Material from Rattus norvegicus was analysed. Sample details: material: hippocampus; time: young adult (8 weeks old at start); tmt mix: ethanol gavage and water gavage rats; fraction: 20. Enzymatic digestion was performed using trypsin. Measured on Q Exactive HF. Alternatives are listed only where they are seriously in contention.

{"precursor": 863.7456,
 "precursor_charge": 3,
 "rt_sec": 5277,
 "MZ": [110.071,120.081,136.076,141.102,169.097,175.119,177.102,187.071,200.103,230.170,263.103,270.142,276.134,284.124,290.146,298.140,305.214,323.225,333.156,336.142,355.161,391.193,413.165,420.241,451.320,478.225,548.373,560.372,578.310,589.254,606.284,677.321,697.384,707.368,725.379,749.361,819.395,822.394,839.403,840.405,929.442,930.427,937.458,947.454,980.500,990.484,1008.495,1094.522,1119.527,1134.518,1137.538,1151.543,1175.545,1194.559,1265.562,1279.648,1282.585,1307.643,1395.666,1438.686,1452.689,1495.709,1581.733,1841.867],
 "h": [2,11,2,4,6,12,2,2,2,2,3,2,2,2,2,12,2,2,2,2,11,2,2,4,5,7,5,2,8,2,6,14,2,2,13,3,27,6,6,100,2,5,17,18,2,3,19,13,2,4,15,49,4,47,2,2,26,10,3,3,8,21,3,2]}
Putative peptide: [TMTpro]-DGTFDPAEGLMGFQAAAQSTDR, 99%
Modifications: a TMTpro tag on the N-terminus | Molecular formula: C104[13C]7H170N28[15N]2O39S | Calculated mass: 2588.2138 Da | Matched intensity: 93% | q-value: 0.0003 | Protein match: KN motif and ankyrin repeat domains 4 (Kank4, D4A6X3) | Protein's organism: Rattus norvegicus | Measured neutral mass: 2588.215 Da | Order taken from the database: G2-T3
Fragment ions:
mz,ion
120.081,F immonium
141.102,internal PA-CO
169.097,internal PA
175.119,y1
187.071,internal EG
200.103,internal QA
263.103,internal FD
276.134,internal FQ
284.124,internal DPA
290.146,y2
298.140,internal PAE
305.214,whole tag
333.156,internal GFQ
355.161,internal PAEG
391.193,y3
413.165,internal DPAE
420.241,b1
478.225,y4
578.310,b3
589.254,y5-NH3
606.284,y5
677.321,y6
697.384,a4
707.368,b4-H2O
725.379,b4
819.395,y8
822.394,b5-H2O
840.405,b5
929.442,y9-H2O
930.427,y9-NH3
937.458,b6
947.454,y9
980.500,a7
990.484,b7-H2O
1008.495,b7
1094.522,y10
1119.527,b8-H2O
1134.518,y11-NH3
1137.538,b8
1151.543,y11
1194.559,b9
1265.562,y12-NH3
1279.648,a10
1282.585,y12
1307.643,b10
1395.666,y13
1438.686,b11
1452.689,y14
1495.709,b12
1581.733,y15
1841.867,b15